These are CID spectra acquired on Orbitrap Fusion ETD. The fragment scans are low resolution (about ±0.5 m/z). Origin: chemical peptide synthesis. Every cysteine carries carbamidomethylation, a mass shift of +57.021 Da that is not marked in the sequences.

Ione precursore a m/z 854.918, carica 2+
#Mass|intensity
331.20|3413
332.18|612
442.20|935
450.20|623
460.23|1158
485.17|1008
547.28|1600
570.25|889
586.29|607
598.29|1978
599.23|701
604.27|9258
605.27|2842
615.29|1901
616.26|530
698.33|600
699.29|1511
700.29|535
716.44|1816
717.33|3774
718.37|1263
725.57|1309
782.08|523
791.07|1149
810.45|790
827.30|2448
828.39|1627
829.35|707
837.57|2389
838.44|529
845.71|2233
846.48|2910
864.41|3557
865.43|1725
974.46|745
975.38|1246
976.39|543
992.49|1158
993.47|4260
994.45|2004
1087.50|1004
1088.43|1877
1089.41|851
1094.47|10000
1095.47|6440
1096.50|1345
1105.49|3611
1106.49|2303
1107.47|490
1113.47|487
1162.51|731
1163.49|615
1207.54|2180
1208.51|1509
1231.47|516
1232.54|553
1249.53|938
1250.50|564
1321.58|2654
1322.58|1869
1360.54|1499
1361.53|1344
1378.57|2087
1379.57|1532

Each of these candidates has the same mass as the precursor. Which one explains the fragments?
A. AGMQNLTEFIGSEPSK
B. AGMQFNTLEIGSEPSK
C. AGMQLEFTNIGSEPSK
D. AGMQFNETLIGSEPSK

AGMQNLTEFIGSEPSK (A). Count the b and y ions that match: 20 for A, 14 for B, 15 for C and 13 for D.

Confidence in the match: 99%
Ions assigned: 331.20 y3, 460.23 y4, 547.28 y5, 604.27 y6, 717.33 y7, 864.41 y8, 993.47 y9, 1094.47 y10, 1207.54 y11, 1321.58 y12, 725.57 y13++, 791.07 y14++, 615.29 b6, 992.49 b9, 1105.49 b10, 1162.51 b11, 1249.53 b12, 1378.57 b13, 442.20 y4-H2O, 586.29 y6-H2O, 810.45 y15-H2O++, 485.17 b5-NH3, 598.29 b6-NH3, 698.33 b7-H2O, 827.30 b8-H2O, 974.46 b9-H2O, 975.38 b9-NH3, 1087.50 b10-H2O, 1088.43 b10-NH3, 1231.47 b12-H2O, 1232.54 b12-NH3, 1360.54 b13-H2O, 699.29 b7-NH3 or y7-H2O, 716.44 b7 or y13-H2O++, 845.71 p-H2O++, 599.23 b6-NH3 M+1, 605.27 y6 M+1, 616.26 b6 M+1, 718.37 y7 M+1, 828.39 b8-H2O M+1, 865.43 y8 M+1, 994.45 y9 M+1, 1089.41 b10-NH3 M+1, 1095.47 y10 M+1, 1106.49 b10 M+1, 1163.49 b11 M+1, 1208.51 y11 M+1, 1250.50 b12 M+1, 1322.58 y12 M+1, 1379.57 b13 M+1